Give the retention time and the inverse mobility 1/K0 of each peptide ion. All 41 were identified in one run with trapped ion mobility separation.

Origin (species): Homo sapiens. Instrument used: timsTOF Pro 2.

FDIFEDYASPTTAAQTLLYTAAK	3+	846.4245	50.7	1.010
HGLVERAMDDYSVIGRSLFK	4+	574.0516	38.6	0.876
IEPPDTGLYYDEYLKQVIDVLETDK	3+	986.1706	53.3	1.062
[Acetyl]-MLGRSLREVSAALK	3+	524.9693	39.2	0.810
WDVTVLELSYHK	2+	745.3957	38.4	1.056
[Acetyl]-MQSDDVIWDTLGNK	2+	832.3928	45.5	1.116
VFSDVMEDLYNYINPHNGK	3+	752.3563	47.5	0.954
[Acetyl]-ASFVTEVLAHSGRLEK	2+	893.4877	44.6	1.157
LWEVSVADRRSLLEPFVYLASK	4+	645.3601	45.6	0.895
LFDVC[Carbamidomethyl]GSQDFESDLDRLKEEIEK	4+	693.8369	45.0	0.910
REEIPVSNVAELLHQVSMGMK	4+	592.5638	44.4	0.854
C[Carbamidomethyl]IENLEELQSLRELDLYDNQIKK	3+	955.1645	39.0	1.139
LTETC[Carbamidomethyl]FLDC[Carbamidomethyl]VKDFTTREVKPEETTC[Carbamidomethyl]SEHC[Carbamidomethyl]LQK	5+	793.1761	36.4	1.010
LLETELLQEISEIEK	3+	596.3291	49.5	0.824
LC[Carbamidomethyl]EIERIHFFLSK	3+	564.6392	35.3	0.831
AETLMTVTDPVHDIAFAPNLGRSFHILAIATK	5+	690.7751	45.5	0.954
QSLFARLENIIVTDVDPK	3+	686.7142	49.4	0.933
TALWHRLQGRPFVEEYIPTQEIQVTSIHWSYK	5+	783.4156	39.5	1.065
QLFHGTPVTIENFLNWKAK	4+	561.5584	41.7	0.890
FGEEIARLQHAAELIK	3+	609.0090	36.4	0.898
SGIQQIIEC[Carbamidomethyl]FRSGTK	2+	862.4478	38.5	1.113
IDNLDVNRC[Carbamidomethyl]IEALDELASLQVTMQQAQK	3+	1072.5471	48.6	1.186
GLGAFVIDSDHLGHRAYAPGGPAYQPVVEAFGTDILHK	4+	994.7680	41.3	1.148
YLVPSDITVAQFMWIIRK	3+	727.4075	50.6	0.971
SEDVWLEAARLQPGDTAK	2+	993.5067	34.8	1.179
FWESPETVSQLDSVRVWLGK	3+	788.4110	44.2	1.016
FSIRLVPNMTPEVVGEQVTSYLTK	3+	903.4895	47.5	1.121
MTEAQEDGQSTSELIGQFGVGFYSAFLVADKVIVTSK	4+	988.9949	62.9	1.171
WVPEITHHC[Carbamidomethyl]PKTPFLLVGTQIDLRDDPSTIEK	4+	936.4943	37.4	1.152
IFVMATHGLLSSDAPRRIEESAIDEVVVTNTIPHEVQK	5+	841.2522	41.1	1.071
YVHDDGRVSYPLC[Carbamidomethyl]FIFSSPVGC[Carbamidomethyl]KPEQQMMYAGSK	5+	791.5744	40.9	1.035
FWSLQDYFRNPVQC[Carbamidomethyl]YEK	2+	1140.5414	42.8	1.250
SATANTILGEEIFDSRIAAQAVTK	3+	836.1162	40.7	1.085
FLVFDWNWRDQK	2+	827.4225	42.6	1.114
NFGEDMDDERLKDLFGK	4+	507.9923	35.8	0.795
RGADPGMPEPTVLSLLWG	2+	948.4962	52.8	1.127
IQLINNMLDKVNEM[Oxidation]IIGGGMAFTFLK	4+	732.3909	53.4	0.965
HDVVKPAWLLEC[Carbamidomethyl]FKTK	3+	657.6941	34.8	0.950
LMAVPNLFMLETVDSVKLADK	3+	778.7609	48.9	1.035
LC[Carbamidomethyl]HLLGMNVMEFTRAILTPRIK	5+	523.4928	46.1	0.835
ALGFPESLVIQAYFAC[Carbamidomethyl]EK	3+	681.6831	50.0	0.930